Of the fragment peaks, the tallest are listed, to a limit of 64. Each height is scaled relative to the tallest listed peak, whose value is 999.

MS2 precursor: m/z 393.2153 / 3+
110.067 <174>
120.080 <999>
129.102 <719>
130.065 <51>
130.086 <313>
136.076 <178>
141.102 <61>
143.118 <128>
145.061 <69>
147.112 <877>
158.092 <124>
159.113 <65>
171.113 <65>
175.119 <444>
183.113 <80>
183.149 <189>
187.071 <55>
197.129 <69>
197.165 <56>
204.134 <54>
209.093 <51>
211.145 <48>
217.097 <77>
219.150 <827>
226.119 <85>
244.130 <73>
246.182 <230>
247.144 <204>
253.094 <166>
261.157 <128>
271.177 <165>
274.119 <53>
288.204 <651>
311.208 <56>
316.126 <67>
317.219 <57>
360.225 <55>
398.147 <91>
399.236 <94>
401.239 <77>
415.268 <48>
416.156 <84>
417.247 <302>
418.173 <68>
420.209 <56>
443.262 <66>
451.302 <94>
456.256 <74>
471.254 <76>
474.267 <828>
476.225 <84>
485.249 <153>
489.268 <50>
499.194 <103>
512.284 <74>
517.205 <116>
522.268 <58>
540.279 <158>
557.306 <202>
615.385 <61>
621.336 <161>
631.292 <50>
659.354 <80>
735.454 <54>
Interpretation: KIGSGNFGELR [0.99]
Elemental formula: C51H84N16O16; Monoisotopic mass: 1176.6251 Da; Matched intensity: 40%; Backbone bonds with an ion: 6 of 10; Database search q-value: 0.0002; Measured neutral mass: 1176.624 Da
Assignments: {"175.119": "y1", "288.204": "y2", "417.247": "y3", "474.267": "y4", "621.336": "y5", "443.262": "b5", "557.306": "b6", "158.092": "y1-NH3", "271.177": "y2-NH3", "399.236": "y3-H2O", "456.256": "y4-H2O", "141.102": "b3-H2O 2+", "540.279": "b6-NH3", "415.268": "a5", "316.126": "internal-GSGN", "120.080": "immonium F"}
Looks chimeric with: HDYTPKPIMEVNK [z=4] - y1 147.112, b2 253.094, y2 261.157, y3 360.225, b3 416.156, y4 489.268, b4 517.205

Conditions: Protease used: trypsin. Tandem mass spectra were obtained on Orbitrap Fusion Lumos.